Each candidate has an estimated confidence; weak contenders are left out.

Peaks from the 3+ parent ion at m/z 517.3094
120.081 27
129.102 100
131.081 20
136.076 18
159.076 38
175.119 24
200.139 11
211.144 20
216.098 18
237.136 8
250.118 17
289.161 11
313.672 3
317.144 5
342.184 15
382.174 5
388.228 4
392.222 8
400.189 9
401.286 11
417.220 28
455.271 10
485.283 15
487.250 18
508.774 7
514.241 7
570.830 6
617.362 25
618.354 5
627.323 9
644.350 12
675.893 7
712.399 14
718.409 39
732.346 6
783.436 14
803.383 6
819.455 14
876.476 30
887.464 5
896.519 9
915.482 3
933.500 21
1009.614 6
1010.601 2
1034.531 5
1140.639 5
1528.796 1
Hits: {"AKPLMLIAPKPQDK": "90%"}
Molecular formula: C71H124N18O18S
Calculated mass: 1548.9062 Da
Intensity explained: 27%
Backbone bonds with an ion: 6 of 13
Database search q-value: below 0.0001
Protein match: Activity-dependent neuroprotector homeobox protein (Adnp, Q9Z103)
Protein positions: 265-278
Taxon: Mus musculus
Order not fixed by the main ion series: A1-K2, P3-L4, M5-L6, P9-K10, P11-K14
Explained peaks:
129.10: y1-H2O
200.14: b2
392.22: y7 2+
487.25: y4
570.83: y10 2+
675.89: y12 2+
712.40: y6
783.44: y7
896.52: y8
1140.64: y10
Probably mixed in: TGGTTTDLLR (2+), giving b2 159.08, y1 175.12, b3 216.10, b4 317.14, y3 401.29, y5 617.36, y6 718.41, y7 819.46, y8 876.48, y9 933.50

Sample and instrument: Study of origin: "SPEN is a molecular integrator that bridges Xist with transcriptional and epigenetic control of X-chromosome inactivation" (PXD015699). Species: Mus musculus. Sample details: material: nuclear extract; extract: GFP-trap immunoprecipitate. Cleavage enzyme: trypsin. For these measurements the instrument was Q Exactive HF-X and fragmentation was done by HCD.